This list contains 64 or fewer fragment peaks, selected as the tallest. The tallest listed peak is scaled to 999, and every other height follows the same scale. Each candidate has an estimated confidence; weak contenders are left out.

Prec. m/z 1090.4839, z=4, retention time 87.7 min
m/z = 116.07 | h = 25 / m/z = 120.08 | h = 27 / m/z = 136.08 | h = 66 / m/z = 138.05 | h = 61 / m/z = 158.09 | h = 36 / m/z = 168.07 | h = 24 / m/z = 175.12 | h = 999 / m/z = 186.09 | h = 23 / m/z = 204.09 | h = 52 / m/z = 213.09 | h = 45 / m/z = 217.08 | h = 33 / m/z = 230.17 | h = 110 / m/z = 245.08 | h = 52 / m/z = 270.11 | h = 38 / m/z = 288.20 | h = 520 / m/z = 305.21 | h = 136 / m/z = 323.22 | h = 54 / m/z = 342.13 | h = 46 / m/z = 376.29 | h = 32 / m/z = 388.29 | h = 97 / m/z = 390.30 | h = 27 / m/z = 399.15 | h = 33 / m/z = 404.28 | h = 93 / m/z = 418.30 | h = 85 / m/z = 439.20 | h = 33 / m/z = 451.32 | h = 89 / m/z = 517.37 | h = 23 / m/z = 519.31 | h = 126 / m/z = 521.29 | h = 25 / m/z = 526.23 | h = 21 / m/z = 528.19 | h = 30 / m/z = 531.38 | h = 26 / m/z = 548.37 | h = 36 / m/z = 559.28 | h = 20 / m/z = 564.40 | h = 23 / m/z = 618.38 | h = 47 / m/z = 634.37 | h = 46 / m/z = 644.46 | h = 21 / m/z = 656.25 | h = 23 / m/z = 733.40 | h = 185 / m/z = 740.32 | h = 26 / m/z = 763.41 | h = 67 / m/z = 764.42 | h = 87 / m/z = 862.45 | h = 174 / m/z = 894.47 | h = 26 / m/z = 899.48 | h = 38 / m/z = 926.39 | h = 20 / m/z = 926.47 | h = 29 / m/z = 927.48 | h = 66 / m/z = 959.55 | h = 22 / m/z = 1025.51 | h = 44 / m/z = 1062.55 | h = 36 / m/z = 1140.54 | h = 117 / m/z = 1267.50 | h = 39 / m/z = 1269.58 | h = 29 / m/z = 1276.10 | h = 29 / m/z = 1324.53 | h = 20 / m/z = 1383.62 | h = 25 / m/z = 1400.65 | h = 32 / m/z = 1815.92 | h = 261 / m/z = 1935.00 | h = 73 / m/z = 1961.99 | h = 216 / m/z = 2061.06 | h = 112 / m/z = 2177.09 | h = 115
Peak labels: 120.08 = immonium F; 136.08 = immonium Y; 158.09 = y1-17; 175.12 = y1; 186.09 = internal GQ; 213.09 = internal PD; 217.08 = internal DE-28; 245.08 = internal DE; 270.11 = internal GPD; 288.20 = y2; 305.21 = intact tag; 342.13 = internal PDE; 376.29 = a1; 399.15 = internal GPDE; 404.28 = b1; 439.20 = y3; 519.31 = b2; 526.23 = y4; 528.19 = internal PDEGE; 618.38 = b3; 733.40 = b4; 740.32 = y6; 862.45 = b5; 926.39 = y8; 1025.51 = b6; 1140.54 = b7; 1267.50 = y11; 1269.58 = b8; 1324.53 = y12; 1383.62 = b9; 1815.92 = b10; 2177.09 = b13
Candidates: {"[+304.2071]-VDVDEYDENK[+304.2071]FVDEEDGGDGQAGPDEGEVDSC[+47.9847]LR": 0.90}
PTMs: a TMTpro tag on the N-terminus, a TMTpro tag on K10 and trioxidation on C32
Monoisotopic mass: 4357.9062 Da
Precursor mass error: +0.1 ppm
Protein match: Actin-related protein 2/3 complex subunit 5 (Arpc5, Q9CPW4)
Position in protein: 14-47
Organism: Mus musculus
Stretches of unproven order: F11-D13, E14-A22, P24-E26, G27-E28, V29-D30

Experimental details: The biological source of the sample is Mus musculus. Experimental condition: material: chondrocytes; extract: total protein (unenriched); fraction: 03. Digestion enzyme: trypsin. The mass spectrometer was Orbitrap Fusion Lumos.